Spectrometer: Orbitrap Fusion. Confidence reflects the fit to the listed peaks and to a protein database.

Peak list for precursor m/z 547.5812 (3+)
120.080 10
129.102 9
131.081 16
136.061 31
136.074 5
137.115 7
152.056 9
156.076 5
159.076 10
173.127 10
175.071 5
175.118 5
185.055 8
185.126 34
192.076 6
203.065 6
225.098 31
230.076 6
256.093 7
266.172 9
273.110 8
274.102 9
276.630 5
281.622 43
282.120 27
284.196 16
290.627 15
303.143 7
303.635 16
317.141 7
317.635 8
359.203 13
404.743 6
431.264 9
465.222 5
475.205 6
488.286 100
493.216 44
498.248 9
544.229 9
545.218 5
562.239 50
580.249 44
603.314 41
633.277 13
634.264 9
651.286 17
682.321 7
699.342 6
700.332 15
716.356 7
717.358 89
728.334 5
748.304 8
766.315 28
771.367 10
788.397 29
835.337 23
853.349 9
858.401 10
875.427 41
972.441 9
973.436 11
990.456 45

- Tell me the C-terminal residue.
  Residue: arginine (R).

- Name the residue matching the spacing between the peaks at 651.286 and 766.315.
  Observed 115.029, residue mass 115.027, matched to aspartate (D).

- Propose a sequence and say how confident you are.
  HSGPNSADSANDGFVR(+10.01)
Confidence: confident

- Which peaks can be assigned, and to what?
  {"120.080": "Imm-F", "131.081": "internal-SA-CO", "159.076": "internal-SA", "175.071": "internal-DS-CO", "185.055": "internal-DS-H2O", "185.126": "y1", "203.065": "internal-DS", "225.098": "b2", "230.076": "internal-ND", "256.093": "internal-SAD-H2O", "274.102": "internal-SAD", "281.622": "b6-H2O^2", "282.120": "b3", "284.196": "y2", "290.627": "b6^2", "317.141": "b7-H2O^2", "317.635": "b7-NH3^2", "431.264": "y3", "465.222": "a5", "475.205": "b5-H2O", "488.286": "y4", "493.216": "b5", "562.239": "b6-H2O", "580.249": "b6", "603.314": "y5", "633.277": "b7-H2O", "634.264": "b7-NH3", "651.286": "b7", "699.342": "y6-H2O", "700.332": "y6-NH3", "717.358": "y6", "748.304": "b8-H2O", "766.315": "b8", "771.367": "y7-NH3", "788.397": "y7", "835.337": "b9-H2O", "853.349": "b9", "858.401": "y8-NH3", "875.427": "y8", "972.441": "y9-H2O", "973.436": "y9-NH3", "990.456": "y9"}

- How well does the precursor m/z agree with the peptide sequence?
  The calculated m/z comes out at 547.5811, for an error of +0.2 ppm.

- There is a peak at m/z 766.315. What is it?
  mz=766.315; ion=b8; description=the first 8 residues (HSGPNSAD), charge 1+